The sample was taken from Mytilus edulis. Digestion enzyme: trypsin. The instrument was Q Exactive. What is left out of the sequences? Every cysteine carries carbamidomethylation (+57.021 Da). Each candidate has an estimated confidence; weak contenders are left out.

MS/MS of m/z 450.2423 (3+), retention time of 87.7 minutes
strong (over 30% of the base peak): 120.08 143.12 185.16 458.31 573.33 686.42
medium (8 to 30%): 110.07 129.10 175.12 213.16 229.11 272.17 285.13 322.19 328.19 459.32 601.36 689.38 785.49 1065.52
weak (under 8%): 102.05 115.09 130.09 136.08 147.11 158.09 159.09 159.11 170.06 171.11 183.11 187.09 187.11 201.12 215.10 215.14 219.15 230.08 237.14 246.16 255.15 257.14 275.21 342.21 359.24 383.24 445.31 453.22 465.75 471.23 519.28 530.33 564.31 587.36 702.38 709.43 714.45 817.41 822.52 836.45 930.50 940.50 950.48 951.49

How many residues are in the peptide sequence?
12 residues.

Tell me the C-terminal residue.
Lysine, K.

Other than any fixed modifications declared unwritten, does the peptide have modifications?
None.

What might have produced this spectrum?
GIIDNFDEGLKK
Confidence: high, 99%

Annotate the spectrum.
y1	147.11
y2	275.21
y4	445.31
y6	689.38
y7	836.45
y8	950.48
y9	1065.52
b2	171.11
y1-H2O	129.10
y1-NH3	130.09
a2	143.12
imm(E)	102.05
imm(F)	120.08
y8 13C	951.49
Looks chimeric with: LVLDVIAR [z=2] - y1 175.12, b2 213.16, y2 246.16, y3 359.24, y4 458.31, y5 573.33, y6 686.42, y7 785.49